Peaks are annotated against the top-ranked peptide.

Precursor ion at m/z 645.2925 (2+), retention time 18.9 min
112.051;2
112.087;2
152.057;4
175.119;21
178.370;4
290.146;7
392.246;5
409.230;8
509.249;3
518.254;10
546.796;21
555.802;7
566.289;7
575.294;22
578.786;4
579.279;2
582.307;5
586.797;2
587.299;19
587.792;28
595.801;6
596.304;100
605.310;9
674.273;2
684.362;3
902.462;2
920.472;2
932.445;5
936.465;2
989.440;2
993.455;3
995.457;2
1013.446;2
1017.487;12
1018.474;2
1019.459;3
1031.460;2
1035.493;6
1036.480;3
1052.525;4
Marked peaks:
112.087,Imm-R-NH3
175.119,y1
290.146,y2
509.249,b7-H3PO4(2+)
596.304,p-H3PO4(2+)
674.273,y6-H3PO4
902.462,b6-H3PO4
1017.487,b7-H3PO4
Proposed sequence: [TMTpro]-GRGS[Phospho]EEDR - 90%
Formula: C41[13C]7H82N15[15N]2O22P; Calculated monoisotopic mass: 1288.5733 Da; Cleavages seen: 2 of 7; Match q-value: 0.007; Residues the ladder does not order: G1-E6

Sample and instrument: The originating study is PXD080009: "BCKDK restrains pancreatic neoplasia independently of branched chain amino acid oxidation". Organism of origin: Mus musculus. The sample: material: pancreas tissue; extract: phosphopeptide enrichment (Fe-NTA). Digestion enzyme: trypsin. The instrument was Orbitrap Fusion Lumos, and the fragmentation method was HCD.